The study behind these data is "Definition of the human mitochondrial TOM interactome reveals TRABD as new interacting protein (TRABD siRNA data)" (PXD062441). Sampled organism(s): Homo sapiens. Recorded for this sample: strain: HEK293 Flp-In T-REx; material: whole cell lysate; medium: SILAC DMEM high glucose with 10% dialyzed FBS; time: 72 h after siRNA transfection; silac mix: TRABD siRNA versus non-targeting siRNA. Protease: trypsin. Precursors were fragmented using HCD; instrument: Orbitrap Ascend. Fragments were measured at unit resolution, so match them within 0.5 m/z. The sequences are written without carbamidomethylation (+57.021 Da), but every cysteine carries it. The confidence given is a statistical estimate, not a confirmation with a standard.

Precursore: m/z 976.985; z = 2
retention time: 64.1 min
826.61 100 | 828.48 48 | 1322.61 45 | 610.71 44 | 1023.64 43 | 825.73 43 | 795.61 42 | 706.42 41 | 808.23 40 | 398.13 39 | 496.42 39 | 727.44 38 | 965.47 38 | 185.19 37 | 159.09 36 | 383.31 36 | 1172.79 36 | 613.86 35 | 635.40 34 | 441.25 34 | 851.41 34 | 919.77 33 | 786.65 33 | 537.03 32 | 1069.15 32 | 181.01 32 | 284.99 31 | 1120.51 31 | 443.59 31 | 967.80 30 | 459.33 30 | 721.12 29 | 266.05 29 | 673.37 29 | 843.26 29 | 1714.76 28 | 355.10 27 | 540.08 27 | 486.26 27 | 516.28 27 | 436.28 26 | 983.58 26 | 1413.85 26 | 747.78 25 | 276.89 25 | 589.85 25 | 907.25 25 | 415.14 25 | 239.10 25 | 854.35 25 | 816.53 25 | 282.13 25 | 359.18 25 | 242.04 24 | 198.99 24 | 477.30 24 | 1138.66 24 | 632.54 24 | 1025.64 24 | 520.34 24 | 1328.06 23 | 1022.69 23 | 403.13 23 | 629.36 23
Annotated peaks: 159.09 -> immonium W, 185.19 -> y1, 239.10 -> b2, 282.13 -> a3, 441.25 -> b4, 516.28 -> y4, 540.08 -> b5, 613.86 -> b12^2+, 727.44 -> y6, 967.80 -> parent-H2O^2+, 1413.85 -> y13, 1714.76 -> y16
Best hit: HTAMVSWGGVSIPNSPFR(+10)
P(correct): 55%
Precursor neutral mass: 1951.955 Da